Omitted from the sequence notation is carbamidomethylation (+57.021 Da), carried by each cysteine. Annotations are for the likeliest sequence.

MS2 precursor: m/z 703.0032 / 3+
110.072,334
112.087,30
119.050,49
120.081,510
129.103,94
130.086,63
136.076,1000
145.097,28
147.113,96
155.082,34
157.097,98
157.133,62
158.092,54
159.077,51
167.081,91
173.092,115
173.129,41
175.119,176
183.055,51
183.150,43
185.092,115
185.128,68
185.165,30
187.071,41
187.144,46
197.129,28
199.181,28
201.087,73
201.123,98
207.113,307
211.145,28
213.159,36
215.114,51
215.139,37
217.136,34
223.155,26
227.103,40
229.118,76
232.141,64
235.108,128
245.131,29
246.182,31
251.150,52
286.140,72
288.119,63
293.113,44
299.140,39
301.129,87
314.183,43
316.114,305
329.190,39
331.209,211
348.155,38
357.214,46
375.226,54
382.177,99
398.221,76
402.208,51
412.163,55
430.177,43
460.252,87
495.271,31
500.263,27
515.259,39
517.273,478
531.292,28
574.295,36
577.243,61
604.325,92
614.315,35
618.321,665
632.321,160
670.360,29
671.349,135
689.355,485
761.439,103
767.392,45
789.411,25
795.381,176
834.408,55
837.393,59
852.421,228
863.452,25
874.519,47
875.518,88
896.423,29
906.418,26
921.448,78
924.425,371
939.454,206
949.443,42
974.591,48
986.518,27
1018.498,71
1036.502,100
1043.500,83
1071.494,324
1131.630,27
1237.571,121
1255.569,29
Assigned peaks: imm H = 110.072, imm R-NH3 = 112.087, imm F = 120.081, int(VG-CO) = 129.103, imm Y = 136.076, int(AT-CO) = 145.097, int(AT-H2O) = 155.082, int(VG) = 157.097, y1-NH3 = 158.092, int(TG) = 159.077, int(PS-H2O) = 167.081, int(AT) = 173.092, y1 = 175.119, int(PS) = 185.092, int(GE) = 187.071, int(EV-CO) = 201.123, a2 = 207.113, y2-NH3 = 215.114, int(FP-CO) = 217.136, int(LH-CO) = 223.155, int(EV) = 229.118, y2 = 232.141, b2 = 235.108, int(FP) = 245.131, int(LH) = 251.150, int(GEV) = 286.140, int(TGE) = 288.119, int(YE) = 293.113, int(HY) = 301.129, y3-NH3 = 314.183, y3 = 331.209, int(PSY) = 348.155, b3 = 382.177, int(FLH) = 398.221, int(HYE-H2O) = 412.163, int(HYE) = 430.177, y4 = 460.252, y5 = 517.273, int(HYEF) = 577.243, a5 = 604.325, b5-H2O = 614.315, y6 = 618.321, b5 = 632.321, y7-H2O = 671.349, y7 = 689.355, a6 = 767.392, b6 = 795.381, y8-H2O = 834.408, y8 = 852.421, a7 = 896.423, b7-H2O = 906.418, y9-H2O = 921.448, b7 = 924.425, y9 = 939.454, y10-H2O = 1018.498, y10 = 1036.502, a8 = 1043.500, b8 = 1071.494, b10-H2O = 1237.571, b10 = 1255.569
Match: SFFLHYEFPSYATGEVGR
Match confidence: 99%
Modified residues: none
Formula: C100H135N23O28
Calculated mass: 2105.9847 Da
Precursor mass error: +1.5 ppm
Intensity explained: 81%
Order not fixed by the main ion series: S1-F2, L4-H5

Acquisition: Species in the dataset: Spodoptera frugiperda and Trichoplusia ni. Recorded for this sample: strain: Sf21; material: cells; extract: tryptic peptides, high pH reversed-phase prefractionated; method: MaxQuant Andromeda peak list, HCD FTMS. Digestion enzyme: trypsin. Note that fragments of known charge are reported as if singly charged.